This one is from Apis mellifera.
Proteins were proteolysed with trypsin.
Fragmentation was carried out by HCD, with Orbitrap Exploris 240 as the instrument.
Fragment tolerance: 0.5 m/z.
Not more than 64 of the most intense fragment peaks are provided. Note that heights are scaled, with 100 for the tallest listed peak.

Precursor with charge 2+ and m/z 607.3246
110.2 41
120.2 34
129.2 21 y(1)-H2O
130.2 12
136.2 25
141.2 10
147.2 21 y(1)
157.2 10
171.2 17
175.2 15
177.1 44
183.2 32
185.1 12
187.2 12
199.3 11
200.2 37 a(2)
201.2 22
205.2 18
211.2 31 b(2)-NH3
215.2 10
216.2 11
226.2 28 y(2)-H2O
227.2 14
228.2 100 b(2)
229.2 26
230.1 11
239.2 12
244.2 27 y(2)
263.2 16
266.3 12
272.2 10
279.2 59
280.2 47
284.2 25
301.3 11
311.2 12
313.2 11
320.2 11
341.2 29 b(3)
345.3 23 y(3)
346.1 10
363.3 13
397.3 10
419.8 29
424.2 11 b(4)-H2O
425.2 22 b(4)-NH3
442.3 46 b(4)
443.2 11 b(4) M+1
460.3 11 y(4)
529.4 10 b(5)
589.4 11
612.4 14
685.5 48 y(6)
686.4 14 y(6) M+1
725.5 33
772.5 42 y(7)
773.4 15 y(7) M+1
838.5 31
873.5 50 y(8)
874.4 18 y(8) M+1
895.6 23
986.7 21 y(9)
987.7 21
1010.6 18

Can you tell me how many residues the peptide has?
11 residues in total.

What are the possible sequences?
1. INLTSPQDTPK (prob. 99%)